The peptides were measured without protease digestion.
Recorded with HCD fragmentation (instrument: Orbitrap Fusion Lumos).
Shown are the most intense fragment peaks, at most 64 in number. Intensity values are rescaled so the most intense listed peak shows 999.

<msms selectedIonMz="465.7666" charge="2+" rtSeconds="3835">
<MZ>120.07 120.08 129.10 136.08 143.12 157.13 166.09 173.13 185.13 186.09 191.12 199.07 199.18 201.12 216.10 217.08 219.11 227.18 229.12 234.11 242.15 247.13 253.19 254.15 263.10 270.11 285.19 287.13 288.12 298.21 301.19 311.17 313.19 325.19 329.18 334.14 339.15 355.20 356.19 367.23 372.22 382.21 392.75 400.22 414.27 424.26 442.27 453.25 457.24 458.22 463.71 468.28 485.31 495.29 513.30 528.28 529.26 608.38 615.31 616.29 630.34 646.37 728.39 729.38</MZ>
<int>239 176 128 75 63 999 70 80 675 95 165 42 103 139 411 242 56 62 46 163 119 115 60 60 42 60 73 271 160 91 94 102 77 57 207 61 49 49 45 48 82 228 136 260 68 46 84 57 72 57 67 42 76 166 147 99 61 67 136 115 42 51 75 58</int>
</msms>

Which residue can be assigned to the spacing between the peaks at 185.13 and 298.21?
A gap of 113.08 fits leucine or isoleucine (L/I), residue mass 113.08.

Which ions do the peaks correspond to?
120.07: y1
234.11: y2
185.13: b2
298.21: b3
513.30: b6
216.10: y2-H2O
217.08: y2-NH3
287.13: y3-H2O
288.12: y3-NH3
400.22: y4-H2O
457.24: y5-H2O
458.22: y5-NH3
528.28: y6-H2O
529.26: y6-NH3
615.31: y7-H2O
616.29: y7-NH3
728.39: y8-H2O
729.38: y8-NH3
367.23: b4-H2O
495.29: b6-H2O
608.38: b7-H2O
157.13: a2
485.31: a6
173.13: int(LS-CO)
186.09: int(AN)
199.18: int(LL-CO)
201.12: int(LS)
227.18: int(LL)
242.15: int(AGL)
313.19: int(AGLA)
329.18: int(LSAG)
356.19: int(GLAN)

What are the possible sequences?
ALLSAGLANT
Assignment confidence: 98%

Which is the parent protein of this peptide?
Mucin-6 (MUC6, Q6W4X9), residues 13 to 22.

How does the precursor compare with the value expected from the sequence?
Theoretical m/z 465.7664; mass error +0.5 ppm.